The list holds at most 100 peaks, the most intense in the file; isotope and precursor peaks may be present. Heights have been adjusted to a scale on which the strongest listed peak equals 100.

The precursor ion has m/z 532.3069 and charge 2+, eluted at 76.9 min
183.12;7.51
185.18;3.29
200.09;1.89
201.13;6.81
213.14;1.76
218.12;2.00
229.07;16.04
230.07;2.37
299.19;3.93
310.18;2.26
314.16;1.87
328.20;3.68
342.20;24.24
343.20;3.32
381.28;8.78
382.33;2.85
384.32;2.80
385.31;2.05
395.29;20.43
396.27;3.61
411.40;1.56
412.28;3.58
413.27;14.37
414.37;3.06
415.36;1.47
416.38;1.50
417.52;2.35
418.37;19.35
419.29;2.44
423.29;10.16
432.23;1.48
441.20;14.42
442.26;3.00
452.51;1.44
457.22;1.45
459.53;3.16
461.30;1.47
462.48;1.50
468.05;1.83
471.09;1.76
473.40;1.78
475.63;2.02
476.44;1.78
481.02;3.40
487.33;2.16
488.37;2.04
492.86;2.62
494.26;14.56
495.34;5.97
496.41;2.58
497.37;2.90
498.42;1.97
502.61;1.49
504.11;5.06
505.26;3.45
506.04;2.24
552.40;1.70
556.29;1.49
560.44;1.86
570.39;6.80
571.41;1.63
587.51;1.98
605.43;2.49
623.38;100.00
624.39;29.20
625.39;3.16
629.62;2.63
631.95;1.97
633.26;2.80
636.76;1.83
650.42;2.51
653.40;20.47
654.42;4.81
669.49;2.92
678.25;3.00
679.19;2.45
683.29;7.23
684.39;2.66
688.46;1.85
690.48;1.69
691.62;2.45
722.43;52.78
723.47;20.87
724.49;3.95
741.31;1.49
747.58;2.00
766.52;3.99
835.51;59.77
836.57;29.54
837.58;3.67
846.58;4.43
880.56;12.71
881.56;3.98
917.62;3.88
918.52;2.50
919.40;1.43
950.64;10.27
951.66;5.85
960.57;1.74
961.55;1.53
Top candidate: LDLVEIYAK
Confidence: 0.99
Modified residues: none
Molecular formula: C50H82N10O15
Precursor mass error: +2.9 ppm
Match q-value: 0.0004
Protein's organism: Mesomycoplasma hyopneumoniae
Cleavage: one end was not made by the enzyme
Residues whose order the peaks leave open: none
Labelled peaks:
* 623.38 = y5+
* 835.51 = y7+
* 722.43 = y6+
* 836.57 = y7+ M+1
* 624.39 = y5+ M+1
* 342.20 = b3+
* 723.47 = y6+ M+1
* 418.37 = y7++
* 229.07 = b2+
* 494.26 = y4+
* 441.20 = b4+
* 413.27 = a4+
* 950.64 = y8+
* 423.29 = b4-H2O+
* 381.28 = y3+
* 683.29 = b6+
* 570.39 = b5+
* 495.34 = y4+ M+1
* 951.66 = y8+ M+1
* 846.58 = b7+
* 917.62 = b8+
* 442.26 = b4+ M+1
* 382.33 = y3+ M+1
* 684.39 = b6+ M+1
* 918.52 = b8+ M+1
* 605.43 = y5-H2O+
* 218.12 = y2+
* 571.41 = b5+ M+1

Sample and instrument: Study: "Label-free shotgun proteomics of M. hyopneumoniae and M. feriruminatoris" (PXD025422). Species in the dataset: Mesomycoplasma hyopneumoniae 232 and Mycoplasma feriruminatoris. The proteins were cleaved with trypsin. Note that the data were acquired on LTQ Orbitrap Velos with CID fragmentation. Low-resolution MS/MS; allow 0.5 m/z on fragment masses.